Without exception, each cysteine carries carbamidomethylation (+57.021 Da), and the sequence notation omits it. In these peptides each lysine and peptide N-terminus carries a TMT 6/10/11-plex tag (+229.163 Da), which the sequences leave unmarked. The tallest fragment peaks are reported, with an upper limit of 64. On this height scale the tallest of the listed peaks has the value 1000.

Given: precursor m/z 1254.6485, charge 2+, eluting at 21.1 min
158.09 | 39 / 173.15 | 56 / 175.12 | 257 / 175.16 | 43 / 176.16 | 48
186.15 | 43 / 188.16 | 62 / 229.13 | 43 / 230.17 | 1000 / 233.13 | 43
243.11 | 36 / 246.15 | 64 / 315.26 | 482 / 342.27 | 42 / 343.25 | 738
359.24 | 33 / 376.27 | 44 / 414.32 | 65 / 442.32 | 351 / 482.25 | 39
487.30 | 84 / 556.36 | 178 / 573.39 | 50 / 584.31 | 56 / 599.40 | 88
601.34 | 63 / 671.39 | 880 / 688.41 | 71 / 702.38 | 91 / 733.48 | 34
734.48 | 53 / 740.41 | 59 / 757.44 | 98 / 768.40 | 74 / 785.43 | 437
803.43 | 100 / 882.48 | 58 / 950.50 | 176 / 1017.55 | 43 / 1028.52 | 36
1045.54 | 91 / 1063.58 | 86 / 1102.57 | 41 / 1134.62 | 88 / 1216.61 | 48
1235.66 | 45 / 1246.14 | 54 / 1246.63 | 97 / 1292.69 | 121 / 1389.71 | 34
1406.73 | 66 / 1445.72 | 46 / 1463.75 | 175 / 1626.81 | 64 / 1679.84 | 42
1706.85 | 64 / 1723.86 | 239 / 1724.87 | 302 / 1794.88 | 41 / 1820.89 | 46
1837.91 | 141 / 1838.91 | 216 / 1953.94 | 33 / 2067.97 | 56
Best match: IVNDNPYGNGTAIFTTNGAIAR
Probability: 0.99
PTMs: only the fixed ones
Molecular formula: C107[13C]4H175N30[15N]O35
Calculated monoisotopic mass: 2507.2971 Da
Bond coverage: 20 of 21
Precursor neutral mass: 2507.282 Da
Interpreted peaks:
158.09 | 39 y1-17 / 173.15 | 56 n/a / 175.12 | 257 y1 / 175.16 | 43 n/a / 176.16 | 48 n/a
186.15 | 43 n/a / 188.16 | 62 n/a / 229.13 | 43 y2-17 / 230.17 | 1000 tag ion / 233.13 | 43 n/a
243.11 | 36 NGA internal / 246.15 | 64 y2 / 315.26 | 482 a1 / 342.27 | 42 n/a / 343.25 | 738 b1
359.24 | 33 y3 / 376.27 | 44 n/a / 414.32 | 65 a2 / 442.32 | 351 b2 / 482.25 | 39 n/a
487.30 | 84 y5 / 556.36 | 178 b3 / 573.39 | 50 n/a / 584.31 | 56 y6-17 / 599.40 | 88 n/a
601.34 | 63 y6 / 671.39 | 880 b4 / 688.41 | 71 n/a / 702.38 | 91 y7 / 733.48 | 34 n/a
734.48 | 53 n/a / 740.41 | 59 n/a / 757.44 | 98 a5 / 768.40 | 74 b5-17 / 785.43 | 437 b5
803.43 | 100 y8 / 882.48 | 58 b6 / 950.50 | 176 y9 / 1017.55 | 43 a7 / 1028.52 | 36 b7-17
1045.54 | 91 b7 / 1063.58 | 86 y10 / 1102.57 | 41 b8 / 1134.62 | 88 y11 / 1216.61 | 48 b9
1235.66 | 45 y12 / 1246.14 | 54 prec-17(2+) / 1246.63 | 97 prec-17(2+) M+1 / 1292.69 | 121 y13 / 1389.71 | 34 y14-17
1406.73 | 66 y14 / 1445.72 | 46 b12 / 1463.75 | 175 y15 / 1626.81 | 64 y16 / 1679.84 | 42 n/a
1706.85 | 64 y17-17 / 1723.86 | 239 y17 / 1724.87 | 302 y17 M+1 / 1794.88 | 41 n/a / 1820.89 | 46 y18-17
1837.91 | 141 y18 / 1838.91 | 216 y18 M+1 / 1953.94 | 33 n/a / 2067.97 | 56 n/a

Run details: They suggest casein labelled with tandem mass tags (TMT) and measured in four runs, possibly as a method or standard test. Protease: trypsin. Precursors were fragmented using HCD.